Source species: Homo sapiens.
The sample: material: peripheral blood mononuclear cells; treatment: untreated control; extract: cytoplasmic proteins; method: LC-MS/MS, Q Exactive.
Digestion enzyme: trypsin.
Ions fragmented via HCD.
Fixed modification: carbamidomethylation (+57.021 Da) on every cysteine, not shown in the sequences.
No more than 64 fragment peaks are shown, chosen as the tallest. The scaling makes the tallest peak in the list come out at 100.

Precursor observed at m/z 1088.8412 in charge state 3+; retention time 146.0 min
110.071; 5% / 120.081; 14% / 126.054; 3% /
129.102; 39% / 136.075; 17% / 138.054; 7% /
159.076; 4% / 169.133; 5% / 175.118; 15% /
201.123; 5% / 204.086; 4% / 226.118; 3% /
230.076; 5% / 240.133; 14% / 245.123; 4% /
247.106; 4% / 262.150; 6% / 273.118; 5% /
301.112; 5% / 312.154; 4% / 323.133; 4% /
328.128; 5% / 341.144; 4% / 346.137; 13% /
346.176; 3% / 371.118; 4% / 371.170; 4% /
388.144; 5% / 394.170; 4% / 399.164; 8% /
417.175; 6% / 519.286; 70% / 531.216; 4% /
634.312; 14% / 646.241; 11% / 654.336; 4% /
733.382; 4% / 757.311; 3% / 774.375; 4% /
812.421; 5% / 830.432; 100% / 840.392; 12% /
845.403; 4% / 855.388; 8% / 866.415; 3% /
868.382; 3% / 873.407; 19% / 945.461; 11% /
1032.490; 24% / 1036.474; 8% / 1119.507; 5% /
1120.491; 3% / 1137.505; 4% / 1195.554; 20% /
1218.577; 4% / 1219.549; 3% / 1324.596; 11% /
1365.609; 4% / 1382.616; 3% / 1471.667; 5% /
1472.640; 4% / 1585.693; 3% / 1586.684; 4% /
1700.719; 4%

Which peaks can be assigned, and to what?
175.12 -> y1; 262.15 -> y2; 519.29 -> y5; 634.31 -> y6; 733.38 -> y7; 830.43 -> y8; 945.46 -> y9; 1032.49 -> y10; 1195.55 -> y11; 1324.60 -> y12; 1471.67 -> y13; 1585.69 -> y14; 1700.72 -> y15; 346.14 -> b3; 417.18 -> b4; 531.22 -> b5; 646.24 -> b6; 873.41 -> b8; 1036.47 -> b9; 1137.51 -> b10; 1365.61 -> b12; 840.39 -> b15^2; 245.12 -> y2-NH3; 812.42 -> y8-H2O; 328.13 -> b3-H2O; 399.16 -> b4-H2O; 757.31 -> b7-NH3; 855.39 -> b8-H2O; 1119.51 -> b10-H2O; 1120.49 -> b10-NH3; 1218.58 -> b11-H2O; 1219.55 -> b11-NH3; 774.38 -> b14-NH3^2; 159.08 -> SA internal; 201.12 -> TV internal; 230.08 -> ND internal; 273.12 -> SAN internal; 301.11 -> AND internal; 312.15 -> DPV internal; 388.14 -> SAND internal; 120.08 -> Imm-F; 136.08 -> Imm-Y; 1586.68 -> y14+i

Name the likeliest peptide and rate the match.
- (-17.03)-QFSANDKVYTVEKADNFEYSDPVDGSISR 0.99

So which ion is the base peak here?
m/z 830.432 = y8; the last 8 residues (PVDGSISR), charge 1+.

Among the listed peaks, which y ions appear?
y1, y2, y5, y6, y7, y8, y9, y10, y11, y12, y13, y14 and y15.

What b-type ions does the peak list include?
b3, b4, b5, b6, b8, b9, b10, b12 and b15.

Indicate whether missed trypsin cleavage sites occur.
Cleavage was missed after K7 and K13, for a total of 2.